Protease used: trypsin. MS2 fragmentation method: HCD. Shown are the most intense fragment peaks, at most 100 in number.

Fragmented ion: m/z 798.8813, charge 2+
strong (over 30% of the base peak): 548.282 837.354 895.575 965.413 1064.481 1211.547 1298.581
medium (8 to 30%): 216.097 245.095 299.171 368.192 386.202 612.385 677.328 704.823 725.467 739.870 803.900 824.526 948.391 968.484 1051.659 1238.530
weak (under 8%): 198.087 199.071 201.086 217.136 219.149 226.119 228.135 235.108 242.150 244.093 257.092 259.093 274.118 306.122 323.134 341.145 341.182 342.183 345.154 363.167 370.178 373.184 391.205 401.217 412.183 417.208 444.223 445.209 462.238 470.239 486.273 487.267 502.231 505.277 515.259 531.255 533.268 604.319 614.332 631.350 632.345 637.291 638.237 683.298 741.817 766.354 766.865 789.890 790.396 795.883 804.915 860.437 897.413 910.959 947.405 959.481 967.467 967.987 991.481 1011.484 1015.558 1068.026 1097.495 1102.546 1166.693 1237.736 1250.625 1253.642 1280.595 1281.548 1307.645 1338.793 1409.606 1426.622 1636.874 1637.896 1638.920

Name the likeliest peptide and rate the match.
GLQSFVQC(cam)Q(deam)PFER, 99%

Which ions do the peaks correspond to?
internal QS-H2O: 198.087
internal QS: 216.097
internal VQ: 228.135
internal SF: 235.108
internal LQ: 242.150
b3: 299.171
internal QSF-H2O: 345.154
internal QSF: 363.167
b4-H2O: 368.192
b4: 386.202
a5: 505.277
b5-H2O: 515.259
y4-NH3: 531.255
b5: 533.268
y4: 548.282
b6-H2O: 614.332
b6: 632.345
y5: 677.328
y11-H2O 2+: 704.823
y6: 837.354
y7-H2O: 947.405
y7-NH3: 948.391
y7: 965.413
y8: 1064.481
y9: 1211.547
y10-NH3: 1281.548
y10: 1298.581
y11-NH3: 1409.606

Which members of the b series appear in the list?
b3, b4, b5 and b6.